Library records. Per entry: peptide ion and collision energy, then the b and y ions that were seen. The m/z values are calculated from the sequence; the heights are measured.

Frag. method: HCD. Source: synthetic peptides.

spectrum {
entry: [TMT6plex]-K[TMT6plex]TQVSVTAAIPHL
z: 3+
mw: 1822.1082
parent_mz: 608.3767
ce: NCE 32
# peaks
269.1608=14 "y2"
366.2136=37 "y3"
408.7708=3 "b3 2+"
458.3050=4 "b4 2+"
501.8210=7 "b5 2+"
551.3552=13 "b6 2+"
601.8791=24 "b7 2+"
637.3976=48 "b8 2+"
672.9162=100 "b9 2+"
729.4583=20 "b10 2+"
1344.8251=2 "b9"
}

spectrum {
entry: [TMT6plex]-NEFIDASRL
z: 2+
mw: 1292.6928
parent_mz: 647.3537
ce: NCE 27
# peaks
132.1019=2 "y1"
344.2131=6 "b1"
375.2350=2 "y3"
446.2722=100 "y4"
473.2557=15 "b2"
561.2991=4 "y5"
581.8063=30 "b8 2+"
620.3242=6 "b3"
674.3832=3 "y6"
733.4082=8 "b4"
821.4516=8 "y7"
848.4351=68 "b5"
919.4723=6 "b6"
950.4942=3 "y8"
1006.5043=4 "b7"
}

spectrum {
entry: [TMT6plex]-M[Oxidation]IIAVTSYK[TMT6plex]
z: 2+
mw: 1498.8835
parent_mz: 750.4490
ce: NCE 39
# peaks
376.2757=100 "y1"
377.2056=72 "b1"
490.2897=34 "b2"
603.3737=22 "b3"
626.3711=70 "y3"
674.4108=19 "b4"
727.4188=100 "y4"
773.4792=8 "b5"
826.4872=54 "y5"
874.5269=3 "b6"
897.5243=84 "y6"
1010.6083=39 "y7"
1123.6924=18 "y8"
}

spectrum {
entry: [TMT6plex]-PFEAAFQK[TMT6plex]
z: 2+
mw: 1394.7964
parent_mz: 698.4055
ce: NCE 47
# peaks
327.2230=7 "b1"
376.2757=79 "y1"
474.2914=42 "b2"
504.3343=27 "y2"
603.3340=100 "b3"
651.4027=21 "y3"
674.3711=56 "b4"
722.4398=14 "y4"
745.4082=32 "b5"
793.4769=12 "y5"
892.4766=7 "b6"
922.5195=3 "y6"
}

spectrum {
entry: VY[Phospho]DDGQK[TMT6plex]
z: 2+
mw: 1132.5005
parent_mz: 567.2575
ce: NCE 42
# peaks
343.1053=51 "b2"
376.2757=100 "y1"
458.1323=17 "b3"
504.3343=19 "y2"
561.3558=75 "y3"
676.3827=36 "y4"
791.4097=31 "y5"
1034.4393=13 "y6"
}

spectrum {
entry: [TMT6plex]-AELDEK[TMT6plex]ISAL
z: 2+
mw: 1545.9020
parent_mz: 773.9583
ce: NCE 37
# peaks
132.1019=1 "y1"
203.1390=2 "y2"
301.2073=41 "b1"
403.2551=4 "y4"
430.2499=59 "b2"
543.3340=21 "b3"
559.3369=9 "y8 2+"
572.8344=91 "b6 2+"
629.3764=58 "b7 2+"
658.3609=100 "b4"
672.8924=58 "b8 2+"
708.4109=38 "b9 2+"
760.5130=21 "y5"
787.4035=31 "b5"
889.5556=41 "y6"
1004.5825=15 "y7"
1117.6666=15 "y8"
1246.7092=12 "y9"
}

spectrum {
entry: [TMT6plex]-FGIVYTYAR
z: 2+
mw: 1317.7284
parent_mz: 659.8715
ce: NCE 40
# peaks
175.1190=100 "y1"
246.1561=9 "y2"
377.2386=20 "b1"
409.2194=9 "y3"
434.2601=35 "b2"
510.2671=7 "y4"
547.3442=84 "b3"
646.4125=67 "b4"
673.3304=10 "y5"
772.3988=10 "y6"
809.4759=26 "b5"
885.4828=4 "y7"
910.5236=12 "b6"
942.5043=15 "y8"
1073.5869=3 "b7"
}

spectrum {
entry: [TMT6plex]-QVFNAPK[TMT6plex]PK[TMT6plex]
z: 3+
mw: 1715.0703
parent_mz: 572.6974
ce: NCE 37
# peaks
120.0811=8 "imm(F)"
358.2288=52 "b1"
376.2757=15 "y1"
415.7968=2 "y3 2+"
457.2972=37 "b2"
464.3232=68 "y4 2+"
473.3285=100 "y2"
499.8418=23 "y5 2+"
556.8632=14 "y6 2+"
604.3656=21 "b3"
622.3818=46 "b7 2+"
630.3975=35 "y7 2+"
670.9082=2 "b8 2+"
679.9316=38 "y8 2+"
718.4086=47 "b4"
789.4457=36 "b5"
830.5864=4 "y3"
886.4984=6 "b6"
927.6392=30 "y4"
998.6763=7 "y5"
1112.7192=5 "y6"
1259.7876=3 "y7"
1358.8561=2 "y8"
}

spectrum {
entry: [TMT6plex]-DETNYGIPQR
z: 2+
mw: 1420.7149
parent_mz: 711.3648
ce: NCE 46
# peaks
175.1190=97 "y1"
303.1775=6 "y2"
345.1971=77 "b1"
400.2303=56 "y3"
474.2397=54 "b2"
513.3143=6 "y4"
570.3358=13 "y5"
575.2874=35 "b3"
689.3303=100 "b4"
733.3992=8 "y6"
847.4421=5 "y7"
852.3937=27 "b5"
909.4152=45 "b6"
948.4897=7 "y8"
1022.4992=2 "b7"
1077.5323=10 "y9"
}

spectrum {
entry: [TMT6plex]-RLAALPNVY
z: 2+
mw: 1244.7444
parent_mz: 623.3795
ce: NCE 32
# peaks
182.0812=5 "y1"
281.1496=5 "y2"
321.2184=1 "b4 2+"
377.7605=10 "b5 2+"
386.2713=1 "b1"
426.2869=15 "b6 2+"
483.3083=100 "b7 2+"
492.2453=13 "y4"
532.8425=44 "b8 2+"
570.3925=2 "b3"
605.3293=1 "y5"
641.4296=9 "b4"
754.5137=38 "b5"
965.6094=42 "b7"
1064.6777=3 "b8"
}

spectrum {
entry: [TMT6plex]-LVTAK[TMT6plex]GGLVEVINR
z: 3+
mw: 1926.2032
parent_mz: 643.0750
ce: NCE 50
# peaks
175.1190=82 "y1"
289.1619=14 "y2"
343.2543=100 "b1"
402.2459=13 "y3"
442.3227=43 "b2"
486.3363=8 "b5 2+"
501.3144=33 "y4"
514.8470=10 "b6 2+"
543.3704=94 "b3"
599.8998=44 "b8 2+"
614.4075=17 "b4"
630.3569=8 "y5"
649.4340=14 "b9 2+"
657.4088=4 "y10 2+"
692.9273=2 "y11 2+"
713.9553=9 "b10 2+"
743.4512=8 "y12 2+"
842.5094=4 "y7"
899.5309=7 "y8"
956.5524=20 "y9"
971.6653=1 "b5"
1198.7924=1 "b8"
1384.8474=2 "y11"
1426.9033=1 "b10"
}